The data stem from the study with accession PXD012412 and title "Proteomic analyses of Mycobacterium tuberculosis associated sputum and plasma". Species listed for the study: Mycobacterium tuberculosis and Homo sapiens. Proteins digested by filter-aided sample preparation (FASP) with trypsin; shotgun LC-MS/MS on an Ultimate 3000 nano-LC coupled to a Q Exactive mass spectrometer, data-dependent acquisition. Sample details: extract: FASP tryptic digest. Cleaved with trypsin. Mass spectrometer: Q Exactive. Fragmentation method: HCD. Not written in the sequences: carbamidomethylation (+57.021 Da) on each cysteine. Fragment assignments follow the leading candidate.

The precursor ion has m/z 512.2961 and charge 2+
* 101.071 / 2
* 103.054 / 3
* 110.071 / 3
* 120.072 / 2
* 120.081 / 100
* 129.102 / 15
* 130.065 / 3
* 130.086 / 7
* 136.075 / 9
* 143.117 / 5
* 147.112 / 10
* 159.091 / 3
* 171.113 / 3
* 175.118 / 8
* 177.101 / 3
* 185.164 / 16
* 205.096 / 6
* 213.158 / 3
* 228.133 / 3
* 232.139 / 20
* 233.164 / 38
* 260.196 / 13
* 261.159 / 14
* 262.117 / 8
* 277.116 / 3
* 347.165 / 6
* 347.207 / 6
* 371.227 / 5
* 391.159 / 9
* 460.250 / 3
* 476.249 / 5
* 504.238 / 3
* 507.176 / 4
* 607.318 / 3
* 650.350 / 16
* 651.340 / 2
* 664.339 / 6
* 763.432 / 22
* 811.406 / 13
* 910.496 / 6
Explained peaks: 147.112 is y1 +K | 260.196 is y2 +L | 650.350 is y6 | 763.432 is y7 +L | 910.496 is y8 +F | 261.159 is b2 +IF | 129.102 is y1-H2O | 130.086 is y1-NH3 | 371.227 is y3-H2O | 233.164 is a2 | 143.117 is internal LG-CO | 171.113 is internal LG | 177.101 is internal GF-CO | 205.096 is internal GF | 228.133 is internal LGG | 262.117 is internal GGF | 277.116 is internal FE | 391.159 is internal GGFE | 120.081 is imm(F)
Sequence: IFLGGFELK [99%]
Chemical formula: C51H78N10O12 | Calculated monoisotopic mass: 1022.5801 Da | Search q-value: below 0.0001 | From protein: Mucin-5AC (MUC5AC, P98088) | Species: Homo sapiens | Neutral mass: 1022.578 Da | Residues the ladder does not order: G4-E7